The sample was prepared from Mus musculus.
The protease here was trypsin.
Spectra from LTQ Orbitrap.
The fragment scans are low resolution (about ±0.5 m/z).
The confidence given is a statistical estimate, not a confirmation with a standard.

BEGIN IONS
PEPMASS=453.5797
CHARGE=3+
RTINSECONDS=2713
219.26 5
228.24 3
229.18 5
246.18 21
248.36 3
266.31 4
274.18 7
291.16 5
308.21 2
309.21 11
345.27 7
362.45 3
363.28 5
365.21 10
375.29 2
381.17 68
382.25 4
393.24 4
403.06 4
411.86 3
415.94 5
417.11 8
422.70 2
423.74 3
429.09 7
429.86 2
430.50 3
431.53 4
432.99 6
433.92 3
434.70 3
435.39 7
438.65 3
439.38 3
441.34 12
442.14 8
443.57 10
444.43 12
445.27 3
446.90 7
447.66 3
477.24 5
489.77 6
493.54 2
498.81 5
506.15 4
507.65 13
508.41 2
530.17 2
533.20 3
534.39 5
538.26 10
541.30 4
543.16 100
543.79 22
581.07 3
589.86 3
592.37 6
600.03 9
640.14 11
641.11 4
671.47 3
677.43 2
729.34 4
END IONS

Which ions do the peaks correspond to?
y2 at 266.31, y3 at 363.28, y5 at 592.37, y6^2 at 365.21, y9^2 at 507.65, y10^2 at 543.16, y11^2 at 600.03, b2 at 274.18, b10-18^2 at 538.26, a2 at 246.18

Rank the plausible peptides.
#1 C[+57.0215]LALATHDNPLK[+6.0201] (confidence 0.99)

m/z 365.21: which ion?
Ion: y6^2. m/z: 365.21. Corresponds to the last 6 residues (HDNPLK), charge 2+.

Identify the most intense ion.
Assignment for m/z 543.16: y10^2, i.e. the last 10 residues (ALATHDNPLK), charge 2+.

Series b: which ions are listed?
b2.

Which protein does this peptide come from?
Sarcoplasmic/endoplasmic reticulum calcium ATPase 2 (Atp2a2, O55143), residues 560 to 571.